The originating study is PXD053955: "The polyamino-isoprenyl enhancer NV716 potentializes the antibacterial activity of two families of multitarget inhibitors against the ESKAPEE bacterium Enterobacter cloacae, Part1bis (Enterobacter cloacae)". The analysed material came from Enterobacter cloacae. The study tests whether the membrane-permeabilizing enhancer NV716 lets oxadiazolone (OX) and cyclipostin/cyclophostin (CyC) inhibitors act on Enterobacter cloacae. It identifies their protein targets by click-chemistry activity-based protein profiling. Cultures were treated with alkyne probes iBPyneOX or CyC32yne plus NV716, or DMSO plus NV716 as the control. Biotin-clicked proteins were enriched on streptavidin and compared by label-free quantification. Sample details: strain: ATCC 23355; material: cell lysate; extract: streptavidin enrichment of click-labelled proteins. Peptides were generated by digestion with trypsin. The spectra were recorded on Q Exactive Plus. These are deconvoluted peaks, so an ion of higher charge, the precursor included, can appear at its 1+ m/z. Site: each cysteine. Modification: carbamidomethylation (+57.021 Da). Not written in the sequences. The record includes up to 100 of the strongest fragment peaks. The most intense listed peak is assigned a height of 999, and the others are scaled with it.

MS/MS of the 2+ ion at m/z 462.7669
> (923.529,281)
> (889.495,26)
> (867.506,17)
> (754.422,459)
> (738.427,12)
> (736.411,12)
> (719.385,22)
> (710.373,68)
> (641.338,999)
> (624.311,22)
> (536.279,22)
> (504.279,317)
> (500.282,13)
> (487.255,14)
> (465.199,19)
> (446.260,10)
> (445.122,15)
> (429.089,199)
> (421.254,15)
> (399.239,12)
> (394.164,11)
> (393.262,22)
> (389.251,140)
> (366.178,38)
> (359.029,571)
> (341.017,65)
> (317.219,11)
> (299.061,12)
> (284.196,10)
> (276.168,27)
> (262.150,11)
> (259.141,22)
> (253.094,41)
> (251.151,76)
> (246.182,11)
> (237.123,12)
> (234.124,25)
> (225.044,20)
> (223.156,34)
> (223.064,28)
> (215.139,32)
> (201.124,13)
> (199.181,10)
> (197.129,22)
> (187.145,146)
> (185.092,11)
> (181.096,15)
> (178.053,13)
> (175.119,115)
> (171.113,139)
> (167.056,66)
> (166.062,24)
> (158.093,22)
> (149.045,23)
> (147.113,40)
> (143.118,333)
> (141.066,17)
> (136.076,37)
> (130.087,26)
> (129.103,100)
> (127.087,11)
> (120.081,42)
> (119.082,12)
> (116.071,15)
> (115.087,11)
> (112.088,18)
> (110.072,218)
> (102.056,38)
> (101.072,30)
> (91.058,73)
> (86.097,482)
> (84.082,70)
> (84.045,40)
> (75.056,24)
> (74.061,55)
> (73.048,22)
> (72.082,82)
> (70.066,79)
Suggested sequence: GILHDITR [very high]
Modifications: none
Calculated monoisotopic mass: 923.5189 Da
Precursor error: +0.4 ppm
Share of listed intensity explained: 62%
Cleavages seen: 7 of 7
Annotation:
- y1 +R, 175.119
- y2 +T, 276.168
- y3 +I, 389.251
- y4 +D, 504.279
- y5 +H, 641.338
- y6 +L, 754.422
- y7 +I, 867.506
- b2 +GI, 171.113
- b3 +L, 284.196
- b4 +H, 421.254
- b5 +D, 536.279
- y1-NH3, 158.093
- y2-NH3, 259.141
- y4-NH3, 487.255
- y5-NH3, 624.311
- y6-H2O, 736.411
- a2, 143.118
- a4, 393.262
- int IT-CO, 187.145
- int IT-H2O, 197.129
- int IT, 215.139
- int LH-CO, 223.156
- int LH, 251.151
- int HD, 253.094
- int LHD, 366.178
- imm. T, 74.061
- imm. L/I, 86.097
- imm. H, 110.072
- imm. R-NH3, 112.088